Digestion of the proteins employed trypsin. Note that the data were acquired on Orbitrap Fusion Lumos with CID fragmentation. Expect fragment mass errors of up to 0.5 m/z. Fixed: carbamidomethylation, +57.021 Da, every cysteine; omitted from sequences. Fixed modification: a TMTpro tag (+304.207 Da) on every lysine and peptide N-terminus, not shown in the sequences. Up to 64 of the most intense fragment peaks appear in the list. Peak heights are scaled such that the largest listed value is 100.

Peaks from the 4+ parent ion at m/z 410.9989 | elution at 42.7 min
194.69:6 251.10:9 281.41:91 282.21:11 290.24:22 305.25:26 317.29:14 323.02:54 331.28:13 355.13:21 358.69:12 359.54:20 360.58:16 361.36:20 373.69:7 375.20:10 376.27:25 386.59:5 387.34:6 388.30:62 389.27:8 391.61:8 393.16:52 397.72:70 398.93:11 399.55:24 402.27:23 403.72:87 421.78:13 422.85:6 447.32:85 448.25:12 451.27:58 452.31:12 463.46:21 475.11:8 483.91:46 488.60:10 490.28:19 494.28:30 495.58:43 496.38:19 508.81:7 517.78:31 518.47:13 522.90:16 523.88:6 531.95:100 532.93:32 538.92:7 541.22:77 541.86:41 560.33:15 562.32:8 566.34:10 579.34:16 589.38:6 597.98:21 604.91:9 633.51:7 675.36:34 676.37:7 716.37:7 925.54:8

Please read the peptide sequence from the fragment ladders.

Precursor m/z 410.9989 at 4+ works out to 1639.966 Da neutral mass.

The y series is read from the C-terminus and starts from water plus a proton (19.018):
y1 451.27: +432.25 = K(+304.21)
y2 579.34: +128.07 = Q
y3 716.37: +137.03 = H
Interval from the last y ion to the full peptide (MH+): 924.60 = residues not identified by this step

Reading the b ions from the N-terminus, with a proton (1.007) as the start:
b1 376.27: +375.26 = A with the terminal +304.21
b2 447.32: +71.05 = A
b3 560.33: +113.01 = L/I
b4 675.36: +115.03 = D
b6 925.54: +250.18 = perhaps H + L/I, or S + Y (order unknown)
What remains between the final b ion and the whole peptide (MH+, less water)? 697.42 = residues not identified by this step

Sequence with mass gaps: AALD[250.18 Da]HQK. L stands for leucine or isoleucine, which have the same mass.

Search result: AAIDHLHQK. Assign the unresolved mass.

250.18: HL, 250.143 by calculation
Peptide mass: 1639.966 Da (calculated).

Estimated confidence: near certain
Assignments: 290.24 y2^2; 323.02 y5^3; 358.69 y3^2; 361.36 y6^3; 376.27 b1; 397.72 b8^3 or b5-H2O^2; 447.32 b2; 448.25 b2 13C; 451.27 y1; 452.31 y1 13C; 463.46 b6^2; 483.91 y5^2; 522.90 b7-H2O^2; 531.95 b7^2; 541.22 y6^2; 560.33 b3; 562.32 y2-NH3; 579.34 y2; 597.98 y7^2; 633.51 y8^2; 675.36 b4; 676.37 b4 13C; 716.37 y3; 925.54 b6